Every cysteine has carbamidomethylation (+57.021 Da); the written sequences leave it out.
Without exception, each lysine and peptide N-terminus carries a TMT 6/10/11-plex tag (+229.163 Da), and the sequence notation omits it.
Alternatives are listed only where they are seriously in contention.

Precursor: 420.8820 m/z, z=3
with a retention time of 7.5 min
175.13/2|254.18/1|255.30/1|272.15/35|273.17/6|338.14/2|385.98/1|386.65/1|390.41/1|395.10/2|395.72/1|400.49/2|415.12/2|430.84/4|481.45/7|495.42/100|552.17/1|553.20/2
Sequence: RCENAEPR, 0.99
Molecular formula: C47[13C]4H86N17[15N]O17S
Calculated mass: 1259.6244 Da
Precursor error: -0.1 ppm
Intensity explained: 84%
Bonds covered: 3 of 7
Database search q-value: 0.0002
Protein match: Pre-mRNA-processing factor 6 (Prpf6, Q91YR7)
Protein's organism: Mus musculus
Measured neutral mass: 1259.624 Da
Residues whose order the peaks leave open: R1-E3, N4-A5, P7-R8
Fragment ions: y2+ 272.15; b3++ 338.14; b5++ 430.84; b6++ 495.42; precursor-H2O+++ 415.12

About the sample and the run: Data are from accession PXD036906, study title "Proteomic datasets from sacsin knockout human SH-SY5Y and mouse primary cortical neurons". The origin of the sample is Mus musculus. The protein sample was treated with trypsin for digestion. Ion dissociation was performed by CID. MS2 resolution: low (0.5 m/z tolerance).